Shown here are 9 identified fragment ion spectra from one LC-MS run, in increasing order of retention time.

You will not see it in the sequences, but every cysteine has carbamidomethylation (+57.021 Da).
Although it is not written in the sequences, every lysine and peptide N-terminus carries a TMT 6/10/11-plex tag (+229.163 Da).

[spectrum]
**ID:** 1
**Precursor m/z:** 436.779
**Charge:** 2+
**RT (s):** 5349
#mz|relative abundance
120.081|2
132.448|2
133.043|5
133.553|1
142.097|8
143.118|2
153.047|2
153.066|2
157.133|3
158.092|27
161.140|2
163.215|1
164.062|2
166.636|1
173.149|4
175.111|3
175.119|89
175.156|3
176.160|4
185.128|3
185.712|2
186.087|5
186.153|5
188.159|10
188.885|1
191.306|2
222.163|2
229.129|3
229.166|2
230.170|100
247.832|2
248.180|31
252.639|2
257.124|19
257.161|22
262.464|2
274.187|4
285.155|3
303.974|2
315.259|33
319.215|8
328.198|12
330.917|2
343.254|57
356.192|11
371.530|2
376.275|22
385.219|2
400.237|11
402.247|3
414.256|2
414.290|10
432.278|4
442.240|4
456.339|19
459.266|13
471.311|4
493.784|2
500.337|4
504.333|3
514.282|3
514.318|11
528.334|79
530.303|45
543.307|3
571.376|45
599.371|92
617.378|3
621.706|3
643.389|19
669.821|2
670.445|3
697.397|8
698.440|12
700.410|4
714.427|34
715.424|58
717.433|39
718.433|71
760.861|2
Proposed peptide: IAGGAVR (very strong, 99%)
Order not fixed by the main ion series: none
Ion assignments: y1-NH3 at 158.09; y1 at 175.12; internal-AGG at 186.09; tag ion at 230.17; internal-AGGA at 257.12; y2-NH3 at 257.16; y2 at 274.19; internal-GGAV at 285.16; a1 at 315.26; y3-NH3 at 328.20; b1 at 343.25; y4-NH3 at 385.22; y4 at 402.25; b2 at 414.29; y5-NH3 at 442.24; y5 at 459.27; b3 at 471.31; a4 at 500.34; b4 at 528.33; y6 at 530.30; a5 at 571.38; b5 at 599.37; a6 at 670.45; b6 at 698.44

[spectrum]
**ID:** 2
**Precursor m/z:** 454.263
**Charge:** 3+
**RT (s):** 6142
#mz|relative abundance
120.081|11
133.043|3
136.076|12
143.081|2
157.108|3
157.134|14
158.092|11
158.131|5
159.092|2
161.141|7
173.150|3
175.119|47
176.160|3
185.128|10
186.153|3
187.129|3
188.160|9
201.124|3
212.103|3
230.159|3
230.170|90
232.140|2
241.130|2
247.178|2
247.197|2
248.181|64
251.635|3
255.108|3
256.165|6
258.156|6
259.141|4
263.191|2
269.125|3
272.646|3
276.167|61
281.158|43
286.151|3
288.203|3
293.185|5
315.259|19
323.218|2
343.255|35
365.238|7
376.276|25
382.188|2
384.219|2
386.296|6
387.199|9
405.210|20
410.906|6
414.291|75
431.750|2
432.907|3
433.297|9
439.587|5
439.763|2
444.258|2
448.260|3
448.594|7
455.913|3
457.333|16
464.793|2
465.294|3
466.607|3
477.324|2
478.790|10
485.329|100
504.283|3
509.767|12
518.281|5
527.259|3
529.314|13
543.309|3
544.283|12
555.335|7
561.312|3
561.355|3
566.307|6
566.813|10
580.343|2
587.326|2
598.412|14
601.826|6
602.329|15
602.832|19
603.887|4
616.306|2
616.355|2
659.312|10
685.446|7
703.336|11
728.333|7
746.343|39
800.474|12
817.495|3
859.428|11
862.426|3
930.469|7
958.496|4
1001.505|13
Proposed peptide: LAALSDRETR (very strong, 99%)
Order not fixed by the main ion series: none
Ion assignments: internal-AA at 143.08; y1-H2O at 157.11; internal-AL-CO at 157.13; y1-NH3 at 158.09; y1 at 175.12; internal-AL at 185.13; internal-LS at 201.12; tag ion at 230.17; internal-AAL at 256.17; y2-H2O at 258.16; y2-NH3 at 259.14; y4-NH3++ at 272.65; y2 at 276.17; y4++ at 281.16; internal-RE at 286.15; a1 at 315.26; b1 at 343.26; y6++ at 382.19; a2 at 386.30; y3-H2O at 387.20; y3 at 405.21; b2 at 414.29; p-H2O+++ at 448.26; a3 at 457.33; b7++ at 478.79; b3 at 485.33; y9++ at 509.77; b8++ at 543.31; y4-NH3 at 544.28; y4 at 561.31; b4 at 598.41; y5-NH3 at 659.31; b5 at 685.45; y6-NH3 at 746.34; b6 at 800.47; y7-NH3 at 859.43; y8-NH3 at 930.47; y9-NH3 at 1001.51

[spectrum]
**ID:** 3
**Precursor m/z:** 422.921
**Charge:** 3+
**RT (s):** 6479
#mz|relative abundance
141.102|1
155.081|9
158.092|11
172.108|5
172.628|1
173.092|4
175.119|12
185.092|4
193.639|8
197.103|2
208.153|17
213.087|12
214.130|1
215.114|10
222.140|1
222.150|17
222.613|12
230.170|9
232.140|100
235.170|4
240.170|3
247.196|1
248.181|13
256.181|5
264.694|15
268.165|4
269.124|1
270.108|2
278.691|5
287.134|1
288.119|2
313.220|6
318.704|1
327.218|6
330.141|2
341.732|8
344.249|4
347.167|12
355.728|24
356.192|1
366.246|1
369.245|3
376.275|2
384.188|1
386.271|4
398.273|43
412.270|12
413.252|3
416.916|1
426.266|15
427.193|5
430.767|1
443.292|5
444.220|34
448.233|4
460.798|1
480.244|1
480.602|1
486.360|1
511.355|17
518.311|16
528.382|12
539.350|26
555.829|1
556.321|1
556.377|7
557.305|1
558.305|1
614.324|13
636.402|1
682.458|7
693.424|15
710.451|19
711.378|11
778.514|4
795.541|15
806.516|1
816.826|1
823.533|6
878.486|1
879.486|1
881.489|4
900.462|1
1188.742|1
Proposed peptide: RGIPGLPDGR (very strong, 99%)
Order not fixed by the main ion series: none
Ion assignments: internal-PG at 155.08; y1-NH3 at 158.09; y1 at 175.12; internal-PD-CO at 185.09; b1++ at 193.64; internal-PD at 213.09; y2-H2O at 214.13; y2-NH3 at 215.11; b2++ at 222.15; y4++ at 222.61; tag ion at 230.17; y2 at 232.14; internal-GIP at 268.17; internal-PDG at 270.11; b3++ at 278.69; b4-NH3++ at 318.70; b4++ at 327.22; y3-NH3 at 330.14; y3 at 347.17; b5++ at 355.73; y7++ at 356.19; b1 at 386.27; b6++ at 412.27; p-H2O+++ at 416.92; b2-NH3 at 426.27; y4-NH3 at 427.19; b2 at 443.29; y4 at 444.22; b7++ at 460.80; internal-PGLPD at 480.24; b8++ at 518.31; a3 at 528.38; b3-NH3 at 539.35; b3 at 556.38; y5 at 557.31; y6 at 614.32; b4-NH3 at 636.40; a5 at 682.46; b5-NH3 at 693.42; b5 at 710.45; y7 at 711.38; a6 at 795.54; b6 at 823.53; y9 at 881.49

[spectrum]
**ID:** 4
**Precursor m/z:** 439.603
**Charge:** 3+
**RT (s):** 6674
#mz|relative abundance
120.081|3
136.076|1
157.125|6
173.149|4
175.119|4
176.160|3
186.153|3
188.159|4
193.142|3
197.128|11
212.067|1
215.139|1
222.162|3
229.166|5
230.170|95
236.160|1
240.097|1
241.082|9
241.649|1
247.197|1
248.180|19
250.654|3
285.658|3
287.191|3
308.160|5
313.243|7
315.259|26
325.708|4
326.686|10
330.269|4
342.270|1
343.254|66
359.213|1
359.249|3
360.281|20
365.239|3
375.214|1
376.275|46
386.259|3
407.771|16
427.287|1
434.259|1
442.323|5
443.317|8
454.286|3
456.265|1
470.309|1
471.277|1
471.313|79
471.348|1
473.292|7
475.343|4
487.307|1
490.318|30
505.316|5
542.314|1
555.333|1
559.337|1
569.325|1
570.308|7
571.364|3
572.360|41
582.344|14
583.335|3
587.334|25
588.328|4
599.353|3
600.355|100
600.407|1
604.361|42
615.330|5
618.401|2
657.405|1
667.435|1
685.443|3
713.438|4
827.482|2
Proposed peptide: IQEINNK (very strong, 98%)
Order not fixed by the main ion series: none
Ion assignments: tag ion at 230.17; a1 at 315.26; b1 at 343.25; y1-NH3 at 359.25; y1 at 376.28; a2 at 443.32; b2-NH3 at 454.29; b2 at 471.31; y2-NH3 at 473.29; y2 at 490.32; a3 at 572.36; b3-H2O at 582.34; y3-NH3 at 587.33; b3 at 600.36; y3 at 604.36; a4 at 685.44; b4 at 713.44; b5 at 827.48

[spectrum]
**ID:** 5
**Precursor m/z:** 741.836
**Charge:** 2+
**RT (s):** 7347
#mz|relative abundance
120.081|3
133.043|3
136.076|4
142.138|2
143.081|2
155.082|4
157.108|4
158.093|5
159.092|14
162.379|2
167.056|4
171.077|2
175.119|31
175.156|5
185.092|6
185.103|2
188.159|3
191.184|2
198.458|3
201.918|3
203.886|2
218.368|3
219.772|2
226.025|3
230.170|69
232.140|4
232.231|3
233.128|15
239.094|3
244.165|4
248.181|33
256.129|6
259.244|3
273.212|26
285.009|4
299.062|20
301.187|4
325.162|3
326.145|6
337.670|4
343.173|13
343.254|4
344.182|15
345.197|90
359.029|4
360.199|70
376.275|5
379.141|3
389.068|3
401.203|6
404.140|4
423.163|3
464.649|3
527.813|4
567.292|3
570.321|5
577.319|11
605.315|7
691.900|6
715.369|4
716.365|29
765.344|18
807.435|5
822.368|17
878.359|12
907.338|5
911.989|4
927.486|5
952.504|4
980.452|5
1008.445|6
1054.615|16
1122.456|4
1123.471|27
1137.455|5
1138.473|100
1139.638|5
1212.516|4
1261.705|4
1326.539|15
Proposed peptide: DPYCGWDQGR (very strong, 99%)
Order not fixed by the main ion series: P2-Y3
Ion assignments: immonium C(cam) at 133.04; immonium Y at 136.08; y1-H2O at 157.11; y1-NH3 at 158.09; immonium W at 159.09; y1 at 175.12; tag ion at 230.17; y2 at 232.14; y3-NH3 at 343.17; b1 at 345.20; y3 at 360.20; internal-CGW at 404.14; a3 at 577.32; b3 at 605.32; b4 at 765.34; b5 at 822.37; y7 at 878.36; a6 at 980.45; b6 at 1008.45; b7 at 1123.47; y9 at 1138.47

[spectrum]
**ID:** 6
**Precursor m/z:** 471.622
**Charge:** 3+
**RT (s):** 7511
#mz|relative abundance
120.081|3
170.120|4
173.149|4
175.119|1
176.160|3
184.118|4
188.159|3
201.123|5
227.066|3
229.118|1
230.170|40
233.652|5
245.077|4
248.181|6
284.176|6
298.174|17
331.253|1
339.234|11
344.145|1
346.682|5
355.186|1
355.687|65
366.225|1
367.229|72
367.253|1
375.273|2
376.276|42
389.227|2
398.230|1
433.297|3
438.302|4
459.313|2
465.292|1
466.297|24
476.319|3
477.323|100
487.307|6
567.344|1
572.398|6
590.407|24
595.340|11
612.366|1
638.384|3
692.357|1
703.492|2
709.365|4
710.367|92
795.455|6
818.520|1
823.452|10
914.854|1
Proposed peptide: HVEDLLTK (very strong, 99%)
Order not fixed by the main ion series: none
Ion assignments: b1++ at 184.12; internal-VE-CO at 201.12; internal-ED-H2O at 227.07; internal-VE at 229.12; tag ion at 230.17; b2++ at 233.65; internal-ED at 245.08; b3++ at 298.17; a1 at 339.23; internal-VED at 344.15; b4-H2O++ at 346.68; b4++ at 355.69; b1 at 367.23; y1 at 376.28; a2 at 438.30; y2-H2O at 459.31; b2 at 466.30; y2 at 477.32; a3 at 567.34; y3-H2O at 572.40; y3 at 590.41; b3 at 595.34; b4-H2O at 692.36; y4 at 703.49; b4 at 710.37; a5 at 795.46; y5 at 818.52; b5 at 823.45

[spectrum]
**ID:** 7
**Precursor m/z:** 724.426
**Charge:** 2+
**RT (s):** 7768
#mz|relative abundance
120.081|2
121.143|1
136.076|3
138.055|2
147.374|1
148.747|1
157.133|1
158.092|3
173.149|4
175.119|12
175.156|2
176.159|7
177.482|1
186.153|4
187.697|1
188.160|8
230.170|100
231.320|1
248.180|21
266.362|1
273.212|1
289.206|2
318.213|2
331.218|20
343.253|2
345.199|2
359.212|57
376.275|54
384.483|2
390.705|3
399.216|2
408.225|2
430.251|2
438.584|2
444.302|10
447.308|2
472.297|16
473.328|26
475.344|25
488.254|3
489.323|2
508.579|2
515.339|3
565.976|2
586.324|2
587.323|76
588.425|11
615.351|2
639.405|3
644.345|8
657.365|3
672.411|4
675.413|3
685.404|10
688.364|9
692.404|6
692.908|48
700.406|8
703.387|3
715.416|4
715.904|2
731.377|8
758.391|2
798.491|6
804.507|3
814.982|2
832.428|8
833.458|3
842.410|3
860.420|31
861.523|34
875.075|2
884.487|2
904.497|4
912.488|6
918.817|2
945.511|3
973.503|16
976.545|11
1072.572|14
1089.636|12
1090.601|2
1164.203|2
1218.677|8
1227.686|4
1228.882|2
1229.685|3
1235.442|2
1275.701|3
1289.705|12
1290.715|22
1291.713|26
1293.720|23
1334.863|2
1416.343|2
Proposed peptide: EIDGSEIVK (very strong, 99%)
Order not fixed by the main ion series: none
Ion assignments: tag ion at 230.17; a1 at 331.22; b1 at 359.21; y1 at 376.28; a2 at 444.30; b2 at 472.30; y2 at 475.34; b3 at 587.32; y3 at 588.43; b4 at 644.35; a5 at 703.39; p-H2O++ at 715.42; p-NH3++ at 715.90; b5 at 731.38; y5 at 804.51; a6 at 832.43; b6-H2O at 842.41; b6 at 860.42; y6 at 861.52; a7 at 945.51; b7 at 973.50; y7 at 976.55; b8 at 1072.57; y8 at 1089.64

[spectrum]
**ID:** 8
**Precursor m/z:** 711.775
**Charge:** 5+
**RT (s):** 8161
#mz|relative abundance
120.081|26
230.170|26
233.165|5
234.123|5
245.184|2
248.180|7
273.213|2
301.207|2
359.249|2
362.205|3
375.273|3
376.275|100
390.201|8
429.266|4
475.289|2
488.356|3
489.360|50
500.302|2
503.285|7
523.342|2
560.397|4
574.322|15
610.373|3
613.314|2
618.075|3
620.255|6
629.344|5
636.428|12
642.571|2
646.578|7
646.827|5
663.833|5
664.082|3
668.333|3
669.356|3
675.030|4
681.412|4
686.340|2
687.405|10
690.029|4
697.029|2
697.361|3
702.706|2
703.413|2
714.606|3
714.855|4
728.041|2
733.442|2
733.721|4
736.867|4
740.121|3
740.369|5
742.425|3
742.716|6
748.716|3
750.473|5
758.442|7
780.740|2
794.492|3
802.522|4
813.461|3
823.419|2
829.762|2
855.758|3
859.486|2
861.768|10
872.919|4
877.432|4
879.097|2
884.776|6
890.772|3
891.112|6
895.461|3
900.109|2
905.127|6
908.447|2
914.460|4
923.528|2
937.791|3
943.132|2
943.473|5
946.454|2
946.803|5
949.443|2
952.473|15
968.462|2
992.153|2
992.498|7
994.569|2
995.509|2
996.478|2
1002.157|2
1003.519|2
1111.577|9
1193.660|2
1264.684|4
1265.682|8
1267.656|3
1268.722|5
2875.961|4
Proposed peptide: CLALATHDNPLRREEM(ox)HLEDSANFIK (strong, 90%)
Order not fixed by the main ion series: H7-D8, P10-E15, M16-A22
Ion assignments: immonium F at 120.08; tag ion at 230.17; y2++ at 245.18; y1-NH3 at 359.25; a1 at 362.21; y1 at 376.28; b1 at 390.20; a2 at 475.29; y2 at 489.36; b2 at 503.29; b3 at 574.32; b9++ at 613.31; y3 at 636.43; b15+++ at 669.36; b4 at 687.41; y4-NH3 at 733.44; y4 at 750.47; b5 at 758.44; b6 at 859.49; b15++ at 1003.52; b8 at 1111.58
Probably mixed in: AQAELASFK (2+), giving b2 at 429.27; b3 at 500.30; y2 at 523.34; y3 at 610.37; b4 at 629.34; y4 at 681.41; b5 at 742.43; y5 at 794.49

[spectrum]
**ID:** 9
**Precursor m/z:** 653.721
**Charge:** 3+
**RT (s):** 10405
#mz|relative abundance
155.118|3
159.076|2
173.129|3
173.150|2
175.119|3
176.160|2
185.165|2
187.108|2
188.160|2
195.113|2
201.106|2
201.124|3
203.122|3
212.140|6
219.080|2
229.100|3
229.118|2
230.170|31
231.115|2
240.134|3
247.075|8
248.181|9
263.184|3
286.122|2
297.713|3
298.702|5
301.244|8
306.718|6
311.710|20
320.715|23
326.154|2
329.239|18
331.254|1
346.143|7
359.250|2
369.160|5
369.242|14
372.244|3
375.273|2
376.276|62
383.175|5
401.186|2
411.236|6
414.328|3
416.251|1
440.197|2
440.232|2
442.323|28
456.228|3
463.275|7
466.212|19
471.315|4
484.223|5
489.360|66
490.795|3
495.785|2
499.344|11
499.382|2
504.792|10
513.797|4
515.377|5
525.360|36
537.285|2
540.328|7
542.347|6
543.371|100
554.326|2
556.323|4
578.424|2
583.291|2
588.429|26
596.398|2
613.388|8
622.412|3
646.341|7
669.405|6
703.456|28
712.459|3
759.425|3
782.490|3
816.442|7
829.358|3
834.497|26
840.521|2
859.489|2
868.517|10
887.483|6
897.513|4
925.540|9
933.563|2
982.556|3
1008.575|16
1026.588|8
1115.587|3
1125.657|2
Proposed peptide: VLTPPMGTVMDVLK (very strong, 99%)
Order not fixed by the main ion series: P4-M6
Ion assignments: internal-GT at 159.08; internal-TV-CO at 173.13; internal-PP at 195.11; internal-PM-CO at 201.11; internal-TV at 201.12; internal-VM-CO at 203.12; internal-MD-CO at 219.08; internal-PM at 229.10; tag ion at 230.17; internal-VM at 231.12; internal-MD at 247.08; internal-PMG at 286.12; a1 at 301.24; internal-PPM at 326.15; b1 at 329.24; internal-VMD at 346.14; y1-NH3 at 359.25; y1 at 376.28; internal-PPMG at 383.18; a2 at 414.33; b2 at 442.32; internal-PPMGT at 484.22; y2 at 489.36; a3 at 515.38; b3-H2O at 525.36; b3 at 543.37; internal-PPMGTV at 583.29; y3 at 588.43; b4-H2O at 622.41; y4 at 703.46; y12++ at 759.43; y5 at 834.50; a6 at 840.52; b6 at 868.52; b7 at 925.54; y6 at 933.56; b8-H2O at 1008.58; b8 at 1026.59; b9 at 1125.66

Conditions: Source species: Homo sapiens. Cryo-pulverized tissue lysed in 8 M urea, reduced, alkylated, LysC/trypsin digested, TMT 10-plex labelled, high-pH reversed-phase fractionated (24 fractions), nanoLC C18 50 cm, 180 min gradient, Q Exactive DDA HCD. The sample: material: lung tissue; clinical group: never-smoker lung adenocarcinoma without EGFR or ALK alteration; extract: tryptic peptides, high-pH reversed-phase fraction, global proteome; fraction: 23. Peptides were produced with trypsin as the protease. Instrument used: Q Exactive. Fragmentation used: HCD.